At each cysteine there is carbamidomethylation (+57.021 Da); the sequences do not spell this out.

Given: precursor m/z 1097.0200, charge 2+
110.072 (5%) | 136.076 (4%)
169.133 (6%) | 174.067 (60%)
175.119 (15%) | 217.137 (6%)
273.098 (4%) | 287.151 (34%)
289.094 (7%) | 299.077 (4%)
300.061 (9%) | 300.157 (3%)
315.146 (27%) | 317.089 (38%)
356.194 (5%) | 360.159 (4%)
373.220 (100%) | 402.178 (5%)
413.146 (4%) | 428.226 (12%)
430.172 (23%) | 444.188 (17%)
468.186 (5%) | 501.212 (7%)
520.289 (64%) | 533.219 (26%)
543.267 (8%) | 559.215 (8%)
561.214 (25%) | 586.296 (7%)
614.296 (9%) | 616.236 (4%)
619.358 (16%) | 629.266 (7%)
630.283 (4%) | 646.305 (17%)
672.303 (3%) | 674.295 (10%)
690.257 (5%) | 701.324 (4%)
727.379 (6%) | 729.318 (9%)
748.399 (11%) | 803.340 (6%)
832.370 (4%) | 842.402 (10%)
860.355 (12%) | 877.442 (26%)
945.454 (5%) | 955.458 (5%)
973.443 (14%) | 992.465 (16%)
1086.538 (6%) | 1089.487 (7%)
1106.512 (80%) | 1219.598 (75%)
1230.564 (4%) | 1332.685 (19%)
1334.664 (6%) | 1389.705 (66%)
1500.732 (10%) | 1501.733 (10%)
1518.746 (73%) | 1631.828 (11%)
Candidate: LM(ox)DWIEGLINDEEVFPTR
Confidence in the match: likely
Alternative assignments: LMDW(ox)IEGLINDEEVFPTR (long shot)
The doubt is over which residue is modified.
Neutral mass: 2192.025 Da
Peaks accounted for, taking the likeliest candidate: 175.119 y1 | 300.157 int IEG | 356.194 y3-NH3 | 373.220 y3 | 520.289 y4 | 619.358 y5 | 748.399 y6 | 877.442 y7 | 992.465 y8 | 1089.487 y9-NH3 | 1106.512 y9 | 1219.598 y10 | 1332.685 y11 | 1389.705 y12 | 1500.732 y13-H2O | 1501.733 y13-H2O 13C | 1518.746 y13 | 1631.828 y14

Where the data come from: Sample: Homo sapiens. Method used for fragmentation: HCD.